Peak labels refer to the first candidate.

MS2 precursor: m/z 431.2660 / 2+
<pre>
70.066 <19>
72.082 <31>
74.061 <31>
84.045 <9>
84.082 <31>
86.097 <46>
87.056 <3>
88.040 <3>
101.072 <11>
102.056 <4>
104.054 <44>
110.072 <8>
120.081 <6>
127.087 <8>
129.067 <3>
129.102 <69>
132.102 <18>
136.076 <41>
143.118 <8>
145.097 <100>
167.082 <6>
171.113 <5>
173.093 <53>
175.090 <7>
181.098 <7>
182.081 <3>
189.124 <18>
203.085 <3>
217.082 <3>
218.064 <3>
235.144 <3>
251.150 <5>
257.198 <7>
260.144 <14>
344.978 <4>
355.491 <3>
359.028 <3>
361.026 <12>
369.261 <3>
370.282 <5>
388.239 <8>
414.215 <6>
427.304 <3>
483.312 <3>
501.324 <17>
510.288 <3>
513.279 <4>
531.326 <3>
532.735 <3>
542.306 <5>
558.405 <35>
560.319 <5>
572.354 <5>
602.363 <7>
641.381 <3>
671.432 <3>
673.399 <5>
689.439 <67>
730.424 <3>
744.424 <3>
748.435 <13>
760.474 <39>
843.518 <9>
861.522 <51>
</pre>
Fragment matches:
ion	m/z
y1	132.10
y2	189.12
y5	558.41
y6	689.44
y7	760.47
b2	173.09
b5	560.32
b6	673.40
b7	730.42
y2-H2O	171.11
b4-H2O	414.22
b5-H2O	542.31
a1	74.06
a2	145.10
prec	861.52
internal AM-CO	175.09
internal AM	203.09
internal KK	257.20
internal MK	260.14
internal KKI	370.28
internal MKK	388.24
internal KKIG	427.30
internal MKKI	501.32
imm(K-NH3)	84.08
imm(L/I)	86.10
imm(M)	104.05
Hits:
* TAMKKIGL, very high, 99%
Chemical formula: C38H72N10O10S
Matched intensity: 65%
Bonds covered: 6 of 7
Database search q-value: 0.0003
Precursor neutral mass: 860.517 Da

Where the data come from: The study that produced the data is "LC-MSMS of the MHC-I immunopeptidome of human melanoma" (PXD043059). The biological material was derived from Homo sapiens. Recorded for this sample: extract: MHC class I immunoprecipitated peptides. Digestion: none; peptides measured without protease treatment. Measurements were performed with orbitrap as the instrument.